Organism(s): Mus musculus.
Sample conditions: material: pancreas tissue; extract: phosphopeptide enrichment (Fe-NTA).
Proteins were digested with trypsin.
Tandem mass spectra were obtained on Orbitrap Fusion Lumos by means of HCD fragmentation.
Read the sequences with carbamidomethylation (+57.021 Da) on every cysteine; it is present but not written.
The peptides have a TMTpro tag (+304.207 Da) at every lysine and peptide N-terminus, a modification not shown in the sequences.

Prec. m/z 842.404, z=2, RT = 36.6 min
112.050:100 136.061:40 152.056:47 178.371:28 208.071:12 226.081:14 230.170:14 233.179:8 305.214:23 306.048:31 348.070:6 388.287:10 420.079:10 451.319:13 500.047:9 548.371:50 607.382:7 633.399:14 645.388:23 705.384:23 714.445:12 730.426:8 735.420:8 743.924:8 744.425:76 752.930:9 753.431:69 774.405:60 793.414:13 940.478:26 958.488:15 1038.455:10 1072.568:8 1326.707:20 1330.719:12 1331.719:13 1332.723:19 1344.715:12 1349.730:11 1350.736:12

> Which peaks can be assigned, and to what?
451.319 y1 +K; 548.371 y2 +P; 705.384 b3 +ERD; 714.445 y4-H3PO4; 774.405 b4-H3PO4; 1038.455 b6-H3PO4; 793.414 p-H3PO4^2; 305.214 cleaved tag

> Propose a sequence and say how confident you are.
ERDS(ph)PS(ph)PK, probability 0.99

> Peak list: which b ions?
b3.